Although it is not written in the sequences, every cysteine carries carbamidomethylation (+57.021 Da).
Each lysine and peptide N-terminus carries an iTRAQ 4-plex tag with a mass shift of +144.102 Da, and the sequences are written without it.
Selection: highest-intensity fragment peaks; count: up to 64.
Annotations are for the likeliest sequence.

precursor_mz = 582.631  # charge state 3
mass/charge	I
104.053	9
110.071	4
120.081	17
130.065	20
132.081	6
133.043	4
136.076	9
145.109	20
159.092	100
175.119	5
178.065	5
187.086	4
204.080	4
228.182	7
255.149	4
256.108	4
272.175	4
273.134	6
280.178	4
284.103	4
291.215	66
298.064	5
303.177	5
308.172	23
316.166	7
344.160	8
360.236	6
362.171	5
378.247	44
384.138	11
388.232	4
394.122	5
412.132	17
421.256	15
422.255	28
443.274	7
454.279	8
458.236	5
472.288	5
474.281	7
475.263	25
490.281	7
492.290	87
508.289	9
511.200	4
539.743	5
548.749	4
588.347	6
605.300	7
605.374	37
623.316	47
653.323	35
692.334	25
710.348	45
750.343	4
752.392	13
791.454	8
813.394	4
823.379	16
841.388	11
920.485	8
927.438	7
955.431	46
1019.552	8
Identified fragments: y1 +K = 291.215, y2 +S = 378.247, y3 +N = 492.290, y4 +L = 605.374, y5 +W = 791.454, b1 +Y = 308.172, b2 +I = 421.256, b3 +S = 508.289, b4 +D = 623.316, b5 +S = 710.348, b6 +M = 841.388, b7 +N = 955.431, y2-18 = 360.236, y3-18 = 474.281, y3-17 = 475.263, y4-17 = 588.347, b3-18 = 490.281, b4-18 = 605.300, b5-18 = 692.334, b6-18 = 823.379, a1 = 280.178, a6 = 813.394, a7 = 927.438, imm. M = 104.053, imm. Y = 136.076, imm. W = 159.092, cleaved tag = 145.109
Likeliest peptide: YISDSMNWLNSK (99%)
Monoisotopic mass: 1744.8698 Da
Intensity explained: 70%
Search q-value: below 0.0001
Protein match: Heat shock 70 kDa protein 4L (Hspa4l, P48722)
Organism: Mus musculus
Order taken from the database: none

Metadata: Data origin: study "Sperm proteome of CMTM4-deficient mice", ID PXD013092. Sampled organism(s): Mus musculus. Sample details: material: sperm; itraq mix: Cmtm4 knockout and wild type. Digestion was done with trypsin. Data acquired on Q Exactive.